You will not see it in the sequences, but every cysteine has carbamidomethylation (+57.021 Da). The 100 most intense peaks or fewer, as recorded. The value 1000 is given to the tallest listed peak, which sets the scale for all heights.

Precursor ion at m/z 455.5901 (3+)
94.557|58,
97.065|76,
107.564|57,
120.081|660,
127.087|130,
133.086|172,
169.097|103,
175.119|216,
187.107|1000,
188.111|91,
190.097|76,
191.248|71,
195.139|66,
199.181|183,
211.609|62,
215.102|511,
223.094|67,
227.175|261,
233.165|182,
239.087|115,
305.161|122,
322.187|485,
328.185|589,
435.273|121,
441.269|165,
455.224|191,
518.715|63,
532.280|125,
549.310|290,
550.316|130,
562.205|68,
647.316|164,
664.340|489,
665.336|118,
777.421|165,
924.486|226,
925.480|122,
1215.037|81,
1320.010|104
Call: DVLLFIDNIFR
Posterior probability: 0.99
Monoisotopic mass: 1363.7500 Da | Matched intensity: 75% | Protein match: ATP synthase subunit beta (atpD, B0MFM5) | Measured neutral mass: 1363.748 Da
Marked peaks: 175.119 = y1 | 322.187 = y2 | 435.273 = y3 | 549.310 = y4 | 664.340 = y5 | 777.421 = y6 | 924.486 = y7 | 215.102 = b2 | 328.185 = b3 | 441.269 = b4 | 305.161 = y2-NH3 | 532.280 = y4-NH3 | 647.316 = y5-NH3 | 187.107 = a2 | 199.181 = int. LL-CO | 227.175 = int. LL | 120.081 = immonium F | 188.111 = a2 iso1 | 550.316 = y4 iso1

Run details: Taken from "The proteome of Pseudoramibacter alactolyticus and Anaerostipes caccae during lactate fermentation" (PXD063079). The study's record names Anaerostipes caccae and Pseudoramibacter alactolyticus. Recorded for this sample: material: cells; time: mid-exponential phase. For digestion, trypsin was used. Run on Q Exactive, fragmented with HCD.